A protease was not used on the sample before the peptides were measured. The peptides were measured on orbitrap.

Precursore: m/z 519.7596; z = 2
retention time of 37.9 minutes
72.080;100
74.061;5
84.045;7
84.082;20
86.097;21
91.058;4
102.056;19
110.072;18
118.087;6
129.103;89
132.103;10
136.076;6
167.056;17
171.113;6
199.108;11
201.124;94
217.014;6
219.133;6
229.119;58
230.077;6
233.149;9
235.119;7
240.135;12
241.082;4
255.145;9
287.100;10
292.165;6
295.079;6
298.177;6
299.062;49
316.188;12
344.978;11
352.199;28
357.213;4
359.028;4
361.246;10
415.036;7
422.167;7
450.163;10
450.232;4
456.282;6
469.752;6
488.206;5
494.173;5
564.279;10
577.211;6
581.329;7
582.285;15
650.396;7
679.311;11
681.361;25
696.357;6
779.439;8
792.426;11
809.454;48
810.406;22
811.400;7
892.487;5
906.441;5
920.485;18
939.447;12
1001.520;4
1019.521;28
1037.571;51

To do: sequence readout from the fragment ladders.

Precursor record: m/z 519.7596 | charge 2+ | neutral mass 1037.505 Da.

Reading the y ions from the C-terminus, with water plus a proton (19.018) as the start:
y1 132.103: +113.085 = L/I
y2 233.149: +101.046 = T
y3 361.246: +128.097 = K
y5 581.329: +220.083 = tentatively G + Y, order unknown
y6 696.357: +115.028 = D
y7 810.406: +114.049 = N
y8 939.447: +129.041 = E
Going from the last y ion to the whole peptide (MH+): 99.06 = V

What the steps support is VEND[gap 220.083]KTL; they leave the rest open. I and L are not distinguished.

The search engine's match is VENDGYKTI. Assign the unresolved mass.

220.083: GY, 220.085 by calculation
Its calculated mass is 1037.503 Da, and the precursor gives 1037.505.

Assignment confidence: 99%
Interpreted peaks:
132.103,y1
233.149,y2
361.246,y3
581.329,y5
696.357,y6
810.406,y7
939.447,y8
229.119,b2
201.124,a2
287.100,internal NDG
450.163,internal NDGY
72.080,imm. V
74.061,imm. T
84.045,imm. E-H2O
84.082,imm. K-NH3
86.097,imm. L/I
102.056,imm. E
136.076,imm. Y